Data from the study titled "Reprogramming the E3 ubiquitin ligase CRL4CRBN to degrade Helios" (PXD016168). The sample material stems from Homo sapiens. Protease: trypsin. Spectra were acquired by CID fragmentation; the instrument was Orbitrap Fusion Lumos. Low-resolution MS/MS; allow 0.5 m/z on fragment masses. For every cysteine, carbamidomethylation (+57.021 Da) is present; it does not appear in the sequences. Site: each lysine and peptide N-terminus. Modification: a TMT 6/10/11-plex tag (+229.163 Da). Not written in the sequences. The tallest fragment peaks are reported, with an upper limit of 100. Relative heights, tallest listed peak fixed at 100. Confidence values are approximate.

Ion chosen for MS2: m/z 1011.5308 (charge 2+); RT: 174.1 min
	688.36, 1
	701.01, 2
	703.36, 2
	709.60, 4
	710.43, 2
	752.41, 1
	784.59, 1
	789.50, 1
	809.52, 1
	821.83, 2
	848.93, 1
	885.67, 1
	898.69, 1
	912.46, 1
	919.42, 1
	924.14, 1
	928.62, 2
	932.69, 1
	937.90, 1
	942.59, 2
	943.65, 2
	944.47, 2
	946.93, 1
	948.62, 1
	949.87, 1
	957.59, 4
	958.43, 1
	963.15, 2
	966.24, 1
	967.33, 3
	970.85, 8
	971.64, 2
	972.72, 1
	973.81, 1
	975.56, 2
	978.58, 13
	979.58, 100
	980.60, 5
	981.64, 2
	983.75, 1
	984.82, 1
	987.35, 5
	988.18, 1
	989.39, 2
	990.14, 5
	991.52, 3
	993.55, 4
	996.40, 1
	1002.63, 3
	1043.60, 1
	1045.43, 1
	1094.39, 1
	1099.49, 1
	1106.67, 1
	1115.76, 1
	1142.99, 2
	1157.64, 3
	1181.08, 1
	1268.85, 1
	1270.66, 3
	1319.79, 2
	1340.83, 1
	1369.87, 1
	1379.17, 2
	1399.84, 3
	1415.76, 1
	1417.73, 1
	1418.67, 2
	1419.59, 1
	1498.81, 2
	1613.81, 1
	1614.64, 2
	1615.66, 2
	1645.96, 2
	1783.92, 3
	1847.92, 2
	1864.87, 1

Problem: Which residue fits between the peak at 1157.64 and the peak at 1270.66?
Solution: That is a gap of 113.02, so it matches leucine or isoleucine (L/I) (residue mass 113.08).

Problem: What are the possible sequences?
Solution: M[+15.9949]FVELNNLLNTTPDR, secure

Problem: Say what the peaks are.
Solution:
ion	m/z
b6+	979.58
b6+ isotope	980.60
precursor-H2O++	1002.63
y10+	1157.64
y11+	1270.66
y12+	1399.84

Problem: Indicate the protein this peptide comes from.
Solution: Elongator complex protein 6 (ELP6, Q0PNE2), residues 1 to 15.